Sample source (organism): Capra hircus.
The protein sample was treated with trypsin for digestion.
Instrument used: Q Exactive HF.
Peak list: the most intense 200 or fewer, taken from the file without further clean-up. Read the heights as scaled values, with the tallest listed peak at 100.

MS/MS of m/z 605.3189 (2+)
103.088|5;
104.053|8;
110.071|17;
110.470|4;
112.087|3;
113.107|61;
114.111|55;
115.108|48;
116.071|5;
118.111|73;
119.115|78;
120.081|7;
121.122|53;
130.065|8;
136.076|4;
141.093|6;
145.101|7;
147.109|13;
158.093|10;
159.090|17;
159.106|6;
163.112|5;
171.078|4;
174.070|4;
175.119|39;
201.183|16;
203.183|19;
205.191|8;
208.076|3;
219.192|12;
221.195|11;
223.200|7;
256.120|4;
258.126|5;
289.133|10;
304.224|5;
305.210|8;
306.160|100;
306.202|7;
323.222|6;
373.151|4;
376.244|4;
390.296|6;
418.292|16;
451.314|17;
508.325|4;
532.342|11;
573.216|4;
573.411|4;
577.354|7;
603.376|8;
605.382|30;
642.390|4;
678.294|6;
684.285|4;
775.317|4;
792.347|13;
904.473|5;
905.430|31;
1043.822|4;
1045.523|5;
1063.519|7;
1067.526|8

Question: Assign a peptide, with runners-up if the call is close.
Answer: (+304.21)-INAWDMR (95%)

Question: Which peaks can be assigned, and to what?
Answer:
175.12  y1
306.16  y2
678.29  y5
792.35  y6
418.29  b1
532.34  b2
603.38  b3
904.47  b5
158.09  y1-17
289.13  y2-17
775.32  y6-17
390.30  a1
373.15  int AWD
104.05  imm(M)
112.09  imm(R-17)
159.09  imm(W)
305.21  tag ion
113.11  reporter
114.11  reporter
115.11  reporter
118.11  reporter
119.12  reporter
121.12  reporter

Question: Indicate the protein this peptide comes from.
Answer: Thimet oligopeptidase (A0A8C2SJY9), residues 332 to 338; number of other genes with the same peptide: 5.

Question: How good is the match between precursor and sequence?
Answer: Theoretical m/z 605.3212; mass error -3.8 ppm.

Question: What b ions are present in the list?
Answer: b1, b2, b3 and b5.